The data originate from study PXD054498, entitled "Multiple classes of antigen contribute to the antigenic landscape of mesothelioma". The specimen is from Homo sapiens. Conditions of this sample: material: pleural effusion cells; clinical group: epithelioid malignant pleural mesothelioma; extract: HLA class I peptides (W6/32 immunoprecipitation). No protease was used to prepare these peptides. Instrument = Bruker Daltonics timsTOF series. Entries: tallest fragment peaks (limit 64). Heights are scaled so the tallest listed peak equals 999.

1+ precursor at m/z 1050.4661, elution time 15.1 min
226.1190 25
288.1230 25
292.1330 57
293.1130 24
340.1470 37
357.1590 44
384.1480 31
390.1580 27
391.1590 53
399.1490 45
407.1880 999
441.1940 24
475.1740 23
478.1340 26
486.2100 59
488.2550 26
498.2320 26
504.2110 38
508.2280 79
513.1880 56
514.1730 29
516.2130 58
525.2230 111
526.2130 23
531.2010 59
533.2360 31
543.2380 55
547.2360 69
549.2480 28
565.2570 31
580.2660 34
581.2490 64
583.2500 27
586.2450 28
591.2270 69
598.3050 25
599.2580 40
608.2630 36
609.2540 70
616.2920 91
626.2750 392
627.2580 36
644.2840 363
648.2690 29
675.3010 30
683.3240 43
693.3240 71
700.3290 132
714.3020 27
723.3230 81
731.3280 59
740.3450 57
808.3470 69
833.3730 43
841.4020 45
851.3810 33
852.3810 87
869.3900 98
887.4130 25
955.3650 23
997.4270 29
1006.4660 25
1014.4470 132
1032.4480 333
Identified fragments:
ion	m/z
int. PQ	226.1190
y3	407.1880
b4	486.2100
y4	508.2280
b5-18	525.2230
b5-17	526.2130
b5	543.2380
y5-18	547.2360
y5	565.2570
a6	616.2920
b6-18	626.2750
b6-17	627.2580
b6	644.2840
y6-18	675.3010
y6	693.3240
b7-18	723.3230
y7	808.3470
a8	841.4020
b8-18	851.3810
b8-17	852.3810
b8	869.3900
precursor-18	1032.4480
Possible identities:
1. ELDQGTPQY [99%]
Calculated mass: 1049.4666 Da
Precursor error: -7.4 ppm
Cleavages seen: 6 of 8
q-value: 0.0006
Taxon: Homo sapiens